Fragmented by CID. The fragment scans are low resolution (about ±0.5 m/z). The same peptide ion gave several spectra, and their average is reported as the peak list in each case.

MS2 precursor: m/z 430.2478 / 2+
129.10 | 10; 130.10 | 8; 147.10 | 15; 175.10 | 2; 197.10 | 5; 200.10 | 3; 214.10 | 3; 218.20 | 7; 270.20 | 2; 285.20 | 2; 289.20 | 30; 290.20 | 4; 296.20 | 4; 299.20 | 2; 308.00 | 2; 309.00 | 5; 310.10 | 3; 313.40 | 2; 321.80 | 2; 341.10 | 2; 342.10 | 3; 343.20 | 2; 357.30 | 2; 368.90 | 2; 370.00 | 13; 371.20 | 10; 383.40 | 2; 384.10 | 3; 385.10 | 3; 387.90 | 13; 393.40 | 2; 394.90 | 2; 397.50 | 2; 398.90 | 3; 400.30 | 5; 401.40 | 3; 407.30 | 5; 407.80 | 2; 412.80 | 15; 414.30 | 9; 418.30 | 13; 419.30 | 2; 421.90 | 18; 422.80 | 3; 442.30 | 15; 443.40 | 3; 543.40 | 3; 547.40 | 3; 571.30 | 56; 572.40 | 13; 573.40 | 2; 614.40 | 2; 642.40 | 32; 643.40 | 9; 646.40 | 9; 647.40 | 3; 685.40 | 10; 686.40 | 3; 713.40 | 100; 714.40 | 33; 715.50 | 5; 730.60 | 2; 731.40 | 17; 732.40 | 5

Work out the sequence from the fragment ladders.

The neutral mass is 858.481 Da for the 2+ precursor at m/z 430.2478.

y series, read from the C-terminus, beginning at water plus a proton (19.018):
y1 147.10: +128.08 = K/Q
y2 218.20: +71.10 = A
y3 289.20: +71.00 = A
y4 418.30: +129.10 = E
y(n) 731.40: +313.10 = a gap of unknown composition
Remainder from the last y ion to MH+: 128.09 = K/Q

b series read N-terminus first; origin at a proton (1.007):
b(n) 442.30: +441.29 = a gap of unknown composition
b(n) 571.30: +129.00 = E
b(n) 642.40: +71.10 = A
b(n) 713.40: +71.00 = A
From the last b ion up to MH+ less water: 128.08 = K/Q

From these steps alone: (K/Q)<313.10>EAA(K/Q).

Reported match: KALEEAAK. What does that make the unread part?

The gap of 313.10 is ALE, calculated 313.164.
Its calculated mass is 858.481 Da, and the precursor gives 858.481.

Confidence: 0.99
Fragment ions:
m/z 147.10: y1 +K
m/z 218.20: y2 +A
m/z 289.20: y3 +A
m/z 418.30: y4 +E
m/z 731.40: y7 +ALE
m/z 442.30: b4
m/z 571.30: b5 +E
m/z 642.40: b6 +A
m/z 713.40: b7 +A
m/z 129.10: y1-H2O
m/z 400.30: y4-H2O
m/z 296.20: b3-NH3
m/z 285.20: a3
m/z 414.30: a4
m/z 614.40: a6
m/z 685.40: a7
m/z 419.30: y4 isotope
m/z 443.40: b4 isotope
m/z 572.40: b5 isotope
m/z 643.40: b6 isotope
m/z 714.40: b7 isotope
m/z 732.40: y7 isotope